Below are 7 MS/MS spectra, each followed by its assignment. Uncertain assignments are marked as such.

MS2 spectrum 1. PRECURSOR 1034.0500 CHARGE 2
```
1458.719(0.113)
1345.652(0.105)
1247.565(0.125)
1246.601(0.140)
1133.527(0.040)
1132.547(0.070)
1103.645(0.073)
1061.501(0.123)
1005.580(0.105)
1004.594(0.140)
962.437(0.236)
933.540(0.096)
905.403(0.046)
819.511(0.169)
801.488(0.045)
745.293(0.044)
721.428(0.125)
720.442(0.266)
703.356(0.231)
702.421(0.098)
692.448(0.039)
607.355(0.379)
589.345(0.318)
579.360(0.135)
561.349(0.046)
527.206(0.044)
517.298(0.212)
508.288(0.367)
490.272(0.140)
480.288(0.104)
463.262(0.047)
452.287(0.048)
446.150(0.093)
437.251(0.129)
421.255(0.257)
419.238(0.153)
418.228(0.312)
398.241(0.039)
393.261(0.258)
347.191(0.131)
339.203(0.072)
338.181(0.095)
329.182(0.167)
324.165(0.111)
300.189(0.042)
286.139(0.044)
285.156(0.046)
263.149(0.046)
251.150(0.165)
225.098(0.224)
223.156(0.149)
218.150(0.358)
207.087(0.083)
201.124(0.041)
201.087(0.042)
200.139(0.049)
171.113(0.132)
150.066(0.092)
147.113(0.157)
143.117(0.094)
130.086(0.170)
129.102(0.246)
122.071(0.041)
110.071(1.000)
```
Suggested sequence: GILHSVLVNAVGSDGEVAEAK with an M+2 precursor
Assignment confidence: 0.99
Other candidates: none
Peak identities:
```
1458.719(0.113) = y15
1345.652(0.105) = y14
1247.565(0.125) = ?
1246.601(0.140) = y13
1133.527(0.040) = ?
1132.547(0.070) = y12
1103.645(0.073) = b11
1061.501(0.123) = y11
1005.580(0.105) = ?
1004.594(0.140) = b10
962.437(0.236) = y10
933.540(0.096) = b9
905.403(0.046) = y9
819.511(0.169) = b8
801.488(0.045) = b8-H2O
745.293(0.044) = ?
721.428(0.125) = ?
720.442(0.266) = b7
703.356(0.231) = y7
702.421(0.098) = b7-H2O
692.448(0.039) = a7
607.355(0.379) = b6
589.345(0.318) = b6-H2O
579.360(0.135) = a6
561.349(0.046) = ?
527.206(0.044) = ?
517.298(0.212) = y5
508.288(0.367) = b5
490.272(0.140) = b5-H2O
480.288(0.104) = ?
463.262(0.047) = ?
452.287(0.048) = ?
446.150(0.093) = ?
437.251(0.129) = internal LHSV
421.255(0.257) = b4
419.238(0.153) = ?
418.228(0.312) = y4
398.241(0.039) = internal LVNA
393.261(0.258) = a4
347.191(0.131) = y3
339.203(0.072) = ?
338.181(0.095) = internal LHS
329.182(0.167) = y3-H2O
324.165(0.111) = internal HSV
300.189(0.042) = internal SVL
286.139(0.044) = internal GEV
285.156(0.046) = internal VNA
263.149(0.046) = ?
251.150(0.165) = internal LH
225.098(0.224) = internal HS
223.156(0.149) = internal LH-CO
218.150(0.358) = y2
207.087(0.083) = internal HS-H2O
201.124(0.041) = y2-NH3
201.087(0.042) = internal AE
200.139(0.049) = y2-H2O
171.113(0.132) = b2
150.066(0.092) = ?
147.113(0.157) = y1
143.117(0.094) = a2
130.086(0.170) = y1-NH3
129.102(0.246) = y1-H2O
122.071(0.041) = ?
110.071(1.000) = immonium H
```

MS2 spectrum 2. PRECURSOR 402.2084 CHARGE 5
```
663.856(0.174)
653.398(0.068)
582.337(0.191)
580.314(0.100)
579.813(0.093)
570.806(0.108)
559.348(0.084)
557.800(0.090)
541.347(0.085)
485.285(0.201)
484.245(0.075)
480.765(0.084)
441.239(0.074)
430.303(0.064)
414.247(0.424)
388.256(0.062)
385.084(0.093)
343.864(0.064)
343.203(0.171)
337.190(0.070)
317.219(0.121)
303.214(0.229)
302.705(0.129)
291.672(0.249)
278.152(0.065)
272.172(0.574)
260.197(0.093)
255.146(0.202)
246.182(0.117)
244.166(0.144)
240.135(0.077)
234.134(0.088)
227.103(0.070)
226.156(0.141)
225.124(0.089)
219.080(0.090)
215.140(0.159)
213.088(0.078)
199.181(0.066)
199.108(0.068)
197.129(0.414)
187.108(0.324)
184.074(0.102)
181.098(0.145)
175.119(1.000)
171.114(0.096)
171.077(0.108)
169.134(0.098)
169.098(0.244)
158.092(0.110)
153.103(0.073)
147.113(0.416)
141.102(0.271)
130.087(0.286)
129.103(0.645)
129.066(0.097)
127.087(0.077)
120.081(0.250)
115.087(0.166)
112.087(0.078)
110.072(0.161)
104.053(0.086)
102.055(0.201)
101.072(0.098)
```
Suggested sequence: KPEEPKAPT(ph)PTPAPAAAPR with an M+1 precursor
Assignment confidence: 0.85
Other candidates: KPEEPKAPTPT(ph)PAPAAAPR with an M+1 precursor (prob. 0.10)
Positional isomers that this scan does not fully resolve.
Peak identities for the leading candidate:
```
663.856(0.174) = b13-H3PO4²⁺
653.398(0.068) = ?
582.337(0.191) = y6
580.314(0.100) = b11-H3PO4²⁺+i
579.813(0.093) = b11-H3PO4²⁺
570.806(0.108) = ?
559.348(0.084) = ?
557.800(0.090) = ?
541.347(0.085) = ?
485.285(0.201) = y5
484.245(0.075) = b4
480.765(0.084) = b9-H3PO4²⁺
441.239(0.074) = ?
430.303(0.064) = ?
414.247(0.424) = y4
388.256(0.062) = ?
385.084(0.093) = ?
343.864(0.064) = ?
343.203(0.171) = ?
337.190(0.070) = b3-H2O
317.219(0.121) = ?
303.214(0.229) = ?
302.705(0.129) = ?
291.672(0.249) = y6²⁺
278.152(0.065) = ?
272.172(0.574) = y2
260.197(0.093) = ?
255.146(0.202) = y2-NH3
246.182(0.117) = ?
244.166(0.144) = ?
240.135(0.077) = internal APA
234.134(0.088) = ?
227.103(0.070) = ?
226.156(0.141) = b2
225.124(0.089) = ?
219.080(0.090) = ?
215.140(0.159) = ?
213.088(0.078) = ?
199.181(0.066) = ?
199.108(0.068) = ?
197.129(0.414) = ?
187.108(0.324) = ?
184.074(0.102) = ?
181.098(0.145) = ?
175.119(1.000) = y1
171.114(0.096) = ?
171.077(0.108) = ?
169.134(0.098) = ?
169.098(0.244) = b3-H2O²⁺
158.092(0.110) = y1-NH3
153.103(0.073) = ?
147.113(0.416) = ?
141.102(0.271) = ?
130.087(0.286) = ?
129.103(0.645) = ?
129.066(0.097) = ?
127.087(0.077) = ?
120.081(0.250) = ?
115.087(0.166) = ?
112.087(0.078) = immonium R-NH3
110.072(0.161) = ?
104.053(0.086) = ?
102.055(0.201) = immonium E
101.072(0.098) = ?
```

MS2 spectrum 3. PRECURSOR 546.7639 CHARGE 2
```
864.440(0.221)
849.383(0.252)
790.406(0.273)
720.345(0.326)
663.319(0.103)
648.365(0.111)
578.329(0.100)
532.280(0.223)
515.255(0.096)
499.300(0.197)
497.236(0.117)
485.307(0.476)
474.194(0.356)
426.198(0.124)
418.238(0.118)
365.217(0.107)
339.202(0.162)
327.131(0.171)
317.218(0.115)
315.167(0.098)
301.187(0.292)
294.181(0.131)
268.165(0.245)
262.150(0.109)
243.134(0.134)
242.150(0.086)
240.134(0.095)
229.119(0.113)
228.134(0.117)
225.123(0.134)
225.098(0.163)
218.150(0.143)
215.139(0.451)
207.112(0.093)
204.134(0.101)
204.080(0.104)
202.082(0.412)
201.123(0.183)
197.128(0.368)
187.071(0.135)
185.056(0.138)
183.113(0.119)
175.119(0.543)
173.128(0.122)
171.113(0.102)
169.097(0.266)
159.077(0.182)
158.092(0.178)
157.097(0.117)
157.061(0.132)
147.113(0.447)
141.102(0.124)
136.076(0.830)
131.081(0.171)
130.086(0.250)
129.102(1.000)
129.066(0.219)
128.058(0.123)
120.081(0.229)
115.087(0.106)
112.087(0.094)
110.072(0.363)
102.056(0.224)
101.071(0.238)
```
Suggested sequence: ELEGMNGVSR with an M+1 precursor
Assignment confidence: 0.99
Other candidates: none
Peak identities:
```
864.440(0.221) = ?
849.383(0.252) = y8
790.406(0.273) = ?
720.345(0.326) = y7
663.319(0.103) = y6
648.365(0.111) = ?
578.329(0.100) = ?
532.280(0.223) = y5
515.255(0.096) = y5-NH3
499.300(0.197) = ?
497.236(0.117) = ?
485.307(0.476) = ?
474.194(0.356) = ?
426.198(0.124) = ?
418.238(0.118) = y4
365.217(0.107) = ?
339.202(0.162) = ?
327.131(0.171) = ?
317.218(0.115) = ?
315.167(0.098) = ?
301.187(0.292) = ?
294.181(0.131) = ?
268.165(0.245) = ?
262.150(0.109) = y2
243.134(0.134) = b2
242.150(0.086) = ?
240.134(0.095) = ?
229.119(0.113) = ?
228.134(0.117) = ?
225.123(0.134) = b2-H2O
225.098(0.163) = ?
218.150(0.143) = ?
215.139(0.451) = a2
207.112(0.093) = ?
204.134(0.101) = ?
204.080(0.104) = ?
202.082(0.412) = ?
201.123(0.183) = ?
197.128(0.368) = ?
187.071(0.135) = ?
185.056(0.138) = ?
183.113(0.119) = ?
175.119(0.543) = y1
173.128(0.122) = ?
171.113(0.102) = ?
169.097(0.266) = ?
159.077(0.182) = ?
158.092(0.178) = y1-NH3
157.097(0.117) = ?
157.061(0.132) = ?
147.113(0.447) = ?
141.102(0.124) = ?
136.076(0.830) = ?
131.081(0.171) = ?
130.086(0.250) = ?
129.102(1.000) = ?
129.066(0.219) = ?
128.058(0.123) = ?
120.081(0.229) = ?
115.087(0.106) = ?
112.087(0.094) = immonium R-NH3
110.072(0.363) = ?
102.056(0.224) = a1
101.071(0.238) = ?
```

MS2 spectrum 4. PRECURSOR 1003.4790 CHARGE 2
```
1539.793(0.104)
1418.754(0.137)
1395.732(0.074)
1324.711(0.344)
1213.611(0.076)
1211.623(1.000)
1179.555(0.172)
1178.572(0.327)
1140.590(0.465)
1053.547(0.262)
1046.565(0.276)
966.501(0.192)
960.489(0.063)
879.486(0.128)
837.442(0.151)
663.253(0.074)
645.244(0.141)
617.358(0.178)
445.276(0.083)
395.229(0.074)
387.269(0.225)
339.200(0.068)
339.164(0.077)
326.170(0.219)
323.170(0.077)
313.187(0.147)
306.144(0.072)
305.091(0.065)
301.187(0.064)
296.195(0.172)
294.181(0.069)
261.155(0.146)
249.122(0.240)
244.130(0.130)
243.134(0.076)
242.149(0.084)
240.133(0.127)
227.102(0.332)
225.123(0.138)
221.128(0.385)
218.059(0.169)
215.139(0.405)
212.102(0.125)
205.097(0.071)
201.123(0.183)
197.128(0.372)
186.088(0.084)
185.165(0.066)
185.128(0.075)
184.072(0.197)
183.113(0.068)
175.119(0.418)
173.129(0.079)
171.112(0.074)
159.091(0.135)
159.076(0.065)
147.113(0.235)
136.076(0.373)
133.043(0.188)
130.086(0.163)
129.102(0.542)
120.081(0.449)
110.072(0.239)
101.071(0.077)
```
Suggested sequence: TFGC(cam)GSAIASSSYVTELVR with an M+1 precursor
Assignment confidence: 0.90
Other candidates: none
Peak identities:
```
1539.793(0.104) = y15
1418.754(0.137) = ?
1395.732(0.074) = y13
1324.711(0.344) = y12
1213.611(0.076) = ?
1211.623(1.000) = y11
1179.555(0.172) = ?
1178.572(0.327) = ?
1140.590(0.465) = y10
1053.547(0.262) = y9
1046.565(0.276) = ?
966.501(0.192) = ?
960.489(0.063) = ?
879.486(0.128) = y7
837.442(0.151) = ?
663.253(0.074) = b7-H2O
645.244(0.141) = ?
617.358(0.178) = y5
445.276(0.083) = ?
395.229(0.074) = ?
387.269(0.225) = y3
339.200(0.068) = ?
339.164(0.077) = ?
326.170(0.219) = ?
323.170(0.077) = ?
313.187(0.147) = ?
306.144(0.072) = b3
305.091(0.065) = internal C(cam)GS
301.187(0.064) = ?
296.195(0.172) = ?
294.181(0.069) = ?
261.155(0.146) = ?
249.122(0.240) = b2
244.130(0.130) = ?
243.134(0.076) = ?
242.149(0.084) = ?
240.133(0.127) = ?
227.102(0.332) = ?
225.123(0.138) = ?
221.128(0.385) = a2
218.059(0.169) = ?
215.139(0.405) = ?
212.102(0.125) = ?
205.097(0.071) = ?
201.123(0.183) = ?
197.128(0.372) = ?
186.088(0.084) = ?
185.165(0.066) = ?
185.128(0.075) = ?
184.072(0.197) = ?
183.113(0.068) = ?
175.119(0.418) = y1
173.129(0.079) = ?
171.112(0.074) = ?
159.091(0.135) = ?
159.076(0.065) = ?
147.113(0.235) = ?
136.076(0.373) = immonium Y
133.043(0.188) = immonium C(cam)
130.086(0.163) = ?
129.102(0.542) = ?
120.081(0.449) = immonium F
110.072(0.239) = ?
101.071(0.077) = ?
```

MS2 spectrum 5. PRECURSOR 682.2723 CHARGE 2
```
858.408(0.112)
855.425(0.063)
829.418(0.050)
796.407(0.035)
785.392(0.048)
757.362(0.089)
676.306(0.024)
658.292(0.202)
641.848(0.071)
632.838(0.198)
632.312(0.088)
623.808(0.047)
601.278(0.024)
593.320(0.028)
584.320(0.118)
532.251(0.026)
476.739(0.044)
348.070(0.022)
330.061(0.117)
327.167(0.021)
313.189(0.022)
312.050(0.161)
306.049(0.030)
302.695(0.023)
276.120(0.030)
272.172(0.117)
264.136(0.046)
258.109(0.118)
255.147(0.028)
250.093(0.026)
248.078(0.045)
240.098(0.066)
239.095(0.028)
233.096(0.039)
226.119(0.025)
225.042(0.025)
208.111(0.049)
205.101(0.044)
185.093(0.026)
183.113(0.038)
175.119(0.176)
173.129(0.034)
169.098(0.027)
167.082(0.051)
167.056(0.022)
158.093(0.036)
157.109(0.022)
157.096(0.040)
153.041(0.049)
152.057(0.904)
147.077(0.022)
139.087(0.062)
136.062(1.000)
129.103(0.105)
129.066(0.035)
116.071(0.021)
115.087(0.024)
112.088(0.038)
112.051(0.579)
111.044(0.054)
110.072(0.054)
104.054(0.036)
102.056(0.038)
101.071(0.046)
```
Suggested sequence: SSTMTVGS(ph)NNER with an M+1 precursor
Assignment confidence: 0.50
Other candidates: SSTMT(ph)VGSNNER with an M+1 precursor (prob. 0.10); other (prob. 0.40)
Positional isomers that this scan does not fully resolve.
Peak identities for the leading candidate:
```
858.408(0.112) = y8-H3PO4
855.425(0.063) = ?
829.418(0.050) = ?
796.407(0.035) = ?
785.392(0.048) = ?
757.362(0.089) = y7-H3PO4
676.306(0.024) = ?
658.292(0.202) = y6-H3PO4
641.848(0.071) = ?
632.838(0.198) = ?
632.312(0.088) = ?
623.808(0.047) = ?
601.278(0.024) = y5-H3PO4
593.320(0.028) = ?
584.320(0.118) = ?
532.251(0.026) = y4
476.739(0.044) = ?
348.070(0.022) = ?
330.061(0.117) = ?
327.167(0.021) = ?
313.189(0.022) = ?
312.050(0.161) = ?
306.049(0.030) = ?
302.695(0.023) = ?
276.120(0.030) = b3
272.172(0.117) = ?
264.136(0.046) = ?
258.109(0.118) = b3-H2O
255.147(0.028) = ?
250.093(0.026) = ?
248.078(0.045) = ?
240.098(0.066) = ?
239.095(0.028) = ?
233.096(0.039) = ?
226.119(0.025) = ?
225.042(0.025) = ?
208.111(0.049) = ?
205.101(0.044) = ?
185.093(0.026) = ?
183.113(0.038) = ?
175.119(0.176) = y1
173.129(0.034) = ?
169.098(0.027) = ?
167.082(0.051) = ?
167.056(0.022) = ?
158.093(0.036) = y1-NH3
157.109(0.022) = y1-H2O
157.096(0.040) = ?
153.041(0.049) = ?
152.057(0.904) = ?
147.077(0.022) = a2
139.087(0.062) = ?
136.062(1.000) = ?
129.103(0.105) = ?
129.066(0.035) = ?
116.071(0.021) = ?
115.087(0.024) = ?
112.088(0.038) = immonium R-NH3
112.051(0.579) = ?
111.044(0.054) = ?
110.072(0.054) = ?
104.054(0.036) = immonium M
102.056(0.038) = immonium E
101.071(0.046) = ?
```

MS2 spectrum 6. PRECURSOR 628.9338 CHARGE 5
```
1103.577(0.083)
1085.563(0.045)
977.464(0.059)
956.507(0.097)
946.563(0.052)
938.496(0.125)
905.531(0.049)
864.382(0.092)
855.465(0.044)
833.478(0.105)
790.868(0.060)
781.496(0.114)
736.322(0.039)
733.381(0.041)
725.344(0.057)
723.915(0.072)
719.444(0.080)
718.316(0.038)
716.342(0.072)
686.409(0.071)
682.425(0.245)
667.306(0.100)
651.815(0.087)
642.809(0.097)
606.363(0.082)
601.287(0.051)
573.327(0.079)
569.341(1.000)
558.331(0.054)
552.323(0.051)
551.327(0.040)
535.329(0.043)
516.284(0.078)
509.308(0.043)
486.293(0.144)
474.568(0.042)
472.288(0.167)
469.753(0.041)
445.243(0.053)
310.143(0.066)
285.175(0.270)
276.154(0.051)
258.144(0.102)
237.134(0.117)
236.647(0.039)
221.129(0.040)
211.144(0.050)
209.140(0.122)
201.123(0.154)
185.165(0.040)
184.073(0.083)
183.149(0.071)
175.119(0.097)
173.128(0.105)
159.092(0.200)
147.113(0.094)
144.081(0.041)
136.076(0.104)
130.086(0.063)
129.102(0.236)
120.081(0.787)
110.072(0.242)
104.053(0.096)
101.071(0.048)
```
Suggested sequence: HVDSLDIFHHTFMLSLGDKLFLSPLEK with an M+1 precursor
Assignment confidence: 0.99
Other candidates: none
Peak identities:
```
1103.577(0.083) = ?
1085.563(0.045) = ?
977.464(0.059) = ?
956.507(0.097) = ?
946.563(0.052) = y8
938.496(0.125) = ?
905.531(0.049) = ?
864.382(0.092) = ?
855.465(0.044) = ?
833.478(0.105) = y7
790.868(0.060) = b13²⁺
781.496(0.114) = ?
736.322(0.039) = ?
733.381(0.041) = ?
725.344(0.057) = b12²⁺
723.915(0.072) = y13²⁺
719.444(0.080) = ?
718.316(0.038) = ?
716.342(0.072) = b12-H2O²⁺
686.409(0.071) = y6
682.425(0.245) = ?
667.306(0.100) = b6
651.815(0.087) = b11²⁺
642.809(0.097) = b11-H2O²⁺
606.363(0.082) = ?
601.287(0.051) = b10²⁺
573.327(0.079) = y5
569.341(1.000) = ?
558.331(0.054) = ?
552.323(0.051) = ?
551.327(0.040) = ?
535.329(0.043) = ?
516.284(0.078) = ?
509.308(0.043) = ?
486.293(0.144) = y4
474.568(0.042) = ?
472.288(0.167) = ?
469.753(0.041) = ?
445.243(0.053) = internal FLSP
310.143(0.066) = ?
285.175(0.270) = ?
276.154(0.051) = y2
258.144(0.102) = y2-H2O
237.134(0.117) = b2
236.647(0.039) = ?
221.129(0.040) = ?
211.144(0.050) = ?
209.140(0.122) = a2
201.123(0.154) = ?
185.165(0.040) = ?
184.073(0.083) = ?
183.149(0.071) = ?
175.119(0.097) = ?
173.128(0.105) = ?
159.092(0.200) = ?
147.113(0.094) = y1
144.081(0.041) = ?
136.076(0.104) = ?
130.086(0.063) = y1-NH3
129.102(0.236) = y1-H2O
120.081(0.787) = immonium F
110.072(0.242) = immonium H
104.053(0.096) = immonium M
101.071(0.048) = ?
```

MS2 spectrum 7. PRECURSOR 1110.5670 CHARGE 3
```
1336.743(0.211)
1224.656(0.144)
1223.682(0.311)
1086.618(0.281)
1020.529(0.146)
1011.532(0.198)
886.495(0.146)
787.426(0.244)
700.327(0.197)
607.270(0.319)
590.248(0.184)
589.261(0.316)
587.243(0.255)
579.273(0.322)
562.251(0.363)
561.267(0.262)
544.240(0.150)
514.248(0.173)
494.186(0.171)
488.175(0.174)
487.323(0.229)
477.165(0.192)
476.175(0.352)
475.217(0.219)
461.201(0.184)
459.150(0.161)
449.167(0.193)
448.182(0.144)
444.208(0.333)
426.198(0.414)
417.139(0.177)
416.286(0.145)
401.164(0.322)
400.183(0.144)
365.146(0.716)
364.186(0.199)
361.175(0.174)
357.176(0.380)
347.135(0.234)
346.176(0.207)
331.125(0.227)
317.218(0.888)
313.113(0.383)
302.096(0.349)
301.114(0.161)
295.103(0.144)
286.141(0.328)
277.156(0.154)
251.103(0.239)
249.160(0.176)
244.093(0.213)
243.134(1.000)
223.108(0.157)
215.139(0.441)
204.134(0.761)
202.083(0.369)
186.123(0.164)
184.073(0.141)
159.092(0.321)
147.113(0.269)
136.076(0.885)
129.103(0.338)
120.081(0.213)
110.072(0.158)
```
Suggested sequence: IENSYIWDDAVIEDGATVLHSIVANDAVIGK with an M+2 precursor
Assignment confidence: 0.99
Other candidates: none
Peak identities:
```
1336.743(0.211) = y13
1224.656(0.144) = ?
1223.682(0.311) = y12
1086.618(0.281) = y11
1020.529(0.146) = ?
1011.532(0.198) = y20²⁺
886.495(0.146) = y9
787.426(0.244) = y8
700.327(0.197) = ?
607.270(0.319) = b5
590.248(0.184) = b5-NH3
589.261(0.316) = b5-H2O
587.243(0.255) = ?
579.273(0.322) = a5
562.251(0.363) = ?
561.267(0.262) = ?
544.240(0.150) = ?
514.248(0.173) = ?
494.186(0.171) = internal ENSY
488.175(0.174) = internal WDDA
487.323(0.229) = y5
477.165(0.192) = ?
476.175(0.352) = ?
475.217(0.219) = ?
461.201(0.184) = ?
459.150(0.161) = ?
449.167(0.193) = ?
448.182(0.144) = ?
444.208(0.333) = b4
426.198(0.414) = b4-H2O
417.139(0.177) = internal WDD
416.286(0.145) = y4
401.164(0.322) = internal DDAV
400.183(0.144) = internal VAND
365.146(0.716) = internal NSY
364.186(0.199) = internal SYI
361.175(0.174) = ?
357.176(0.380) = b3
347.135(0.234) = internal NSY-H2O
346.176(0.207) = internal SYI-H2O
331.125(0.227) = internal ENS
317.218(0.888) = y3
313.113(0.383) = internal ENS-H2O
302.096(0.349) = internal DDA
301.114(0.161) = internal AND
295.103(0.144) = ?
286.141(0.328) = internal DAV
277.156(0.154) = internal YI
251.103(0.239) = internal SY
249.160(0.176) = internal YI-CO
244.093(0.213) = internal EN
243.134(1.000) = b2
223.108(0.157) = internal SY-CO
215.139(0.441) = a2
204.134(0.761) = y2
202.083(0.369) = internal NS
186.123(0.164) = y2-H2O
184.073(0.141) = internal NS-H2O
159.092(0.321) = immonium W
147.113(0.269) = y1
136.076(0.885) = immonium Y
129.103(0.338) = y1-H2O
120.081(0.213) = ?
110.072(0.158) = immonium H
```

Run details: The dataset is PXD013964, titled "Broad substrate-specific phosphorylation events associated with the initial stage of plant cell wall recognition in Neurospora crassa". Sample species: Neurospora crassa. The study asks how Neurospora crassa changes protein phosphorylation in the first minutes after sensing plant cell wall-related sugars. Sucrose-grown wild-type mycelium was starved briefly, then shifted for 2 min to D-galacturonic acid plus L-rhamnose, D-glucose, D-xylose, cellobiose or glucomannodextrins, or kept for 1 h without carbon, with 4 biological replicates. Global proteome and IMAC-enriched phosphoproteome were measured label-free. Protein cleavage by trypsin. The mass spectrometer used for acquisition was Q Exactive.